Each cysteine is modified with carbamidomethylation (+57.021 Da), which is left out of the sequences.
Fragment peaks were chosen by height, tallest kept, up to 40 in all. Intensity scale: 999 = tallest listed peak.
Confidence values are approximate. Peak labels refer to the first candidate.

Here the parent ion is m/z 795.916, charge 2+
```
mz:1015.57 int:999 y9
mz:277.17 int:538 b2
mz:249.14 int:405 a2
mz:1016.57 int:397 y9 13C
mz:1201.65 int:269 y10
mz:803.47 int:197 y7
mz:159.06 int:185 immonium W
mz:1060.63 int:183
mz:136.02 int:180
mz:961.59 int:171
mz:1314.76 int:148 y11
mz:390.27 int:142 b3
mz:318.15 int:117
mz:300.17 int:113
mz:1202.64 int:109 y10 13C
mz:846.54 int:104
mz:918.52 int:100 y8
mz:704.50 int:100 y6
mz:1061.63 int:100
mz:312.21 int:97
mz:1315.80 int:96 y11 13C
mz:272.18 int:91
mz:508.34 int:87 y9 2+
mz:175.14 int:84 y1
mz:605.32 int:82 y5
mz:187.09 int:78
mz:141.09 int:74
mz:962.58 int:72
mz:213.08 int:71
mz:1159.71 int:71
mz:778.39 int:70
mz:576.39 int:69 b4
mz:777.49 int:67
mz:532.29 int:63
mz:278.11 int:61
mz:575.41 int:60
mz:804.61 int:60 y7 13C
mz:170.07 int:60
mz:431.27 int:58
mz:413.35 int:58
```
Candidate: YIIWPDVVEETAR 99%
Formula: C74H111N17O22; Monoisotopic mass: 1589.8090 Da; Bonds covered: 8 of 12; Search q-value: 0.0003; Source protein: Uncharacterized protein (Tb09.211.0950, Q38E61); Organism: Trypanosoma brucei; Neutral mass: 1589.817 Da; Residues whose order the peaks leave open: Y1-I2, E9-A12

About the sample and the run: organism=Trypanosoma brucei. Recorded for this sample: strain: procyclic form 29-13; material: mitochondrial extract; extract: streptavidin pulldown of biotinylated proteins; genotype: RESC8-TurboID, RESC14 RNAi. Protein digestion was performed with trypsin. Tandem mass spectra were obtained on Orbitrap Fusion Lumos by means of HCD fragmentation. Low-resolution MS/MS; allow 0.5 m/z on fragment masses.